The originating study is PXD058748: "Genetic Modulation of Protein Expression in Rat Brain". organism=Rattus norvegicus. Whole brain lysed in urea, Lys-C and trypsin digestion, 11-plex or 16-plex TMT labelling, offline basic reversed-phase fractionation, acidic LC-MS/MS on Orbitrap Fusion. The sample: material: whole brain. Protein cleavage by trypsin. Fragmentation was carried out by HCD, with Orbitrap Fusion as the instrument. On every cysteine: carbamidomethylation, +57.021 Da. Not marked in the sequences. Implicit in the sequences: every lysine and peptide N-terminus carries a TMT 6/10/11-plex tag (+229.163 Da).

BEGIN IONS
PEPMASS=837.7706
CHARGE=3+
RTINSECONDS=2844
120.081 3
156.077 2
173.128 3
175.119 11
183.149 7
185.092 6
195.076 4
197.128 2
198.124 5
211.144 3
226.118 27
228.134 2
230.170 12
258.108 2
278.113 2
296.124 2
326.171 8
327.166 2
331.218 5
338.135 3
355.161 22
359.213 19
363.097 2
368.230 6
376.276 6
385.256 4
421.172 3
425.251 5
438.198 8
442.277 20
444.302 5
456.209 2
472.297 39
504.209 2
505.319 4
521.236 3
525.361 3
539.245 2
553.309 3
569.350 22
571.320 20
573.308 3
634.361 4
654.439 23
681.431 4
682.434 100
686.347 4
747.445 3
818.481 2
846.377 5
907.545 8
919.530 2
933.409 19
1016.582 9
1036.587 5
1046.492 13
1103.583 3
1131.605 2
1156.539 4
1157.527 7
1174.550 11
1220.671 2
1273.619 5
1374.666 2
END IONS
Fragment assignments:
m/z 175.119: y1
m/z 385.256: y3
m/z 442.277: y4
m/z 571.320: y5
m/z 686.347: y6
m/z 846.377: y7
m/z 933.409: y8
m/z 1046.492: y9
m/z 1174.550: y10
m/z 1273.619: y11
m/z 1374.666: y12
m/z 359.213: b1
m/z 472.297: b2
m/z 569.350: b3
m/z 682.434: b4
m/z 907.545: b6
m/z 1036.587: b7
m/z 368.230: y3-NH3
m/z 425.251: y4-NH3
m/z 553.309: y5-H2O
m/z 1156.539: y10-H2O
m/z 1157.527: y10-NH3
m/z 1220.671: b9-H2O
m/z 331.218: a1
m/z 444.302: a2
m/z 654.439: a4
m/z 183.149: internal-LP-CO
m/z 198.124: internal-PQ-CO
m/z 211.144: internal-LP
m/z 226.118: internal-PQ
m/z 228.134: internal-VQ
m/z 258.108: internal-QE
m/z 355.161: internal-PQE
m/z 363.097: internal-SCD
m/z 456.209: internal-PQET
m/z 230.170: cleaved tag
Rank 1: ELPLPQETTVQLSCDEGPLR [very high, 99%]
Modified residues: only the fixed ones | Calculated monoisotopic mass: 2510.2889 Da | Mass error: +0.4 ppm | Bond coverage: 17 of 19 | Species: Rattus norvegicus | Residues the ladder does not order: P5-Q6, P18-L19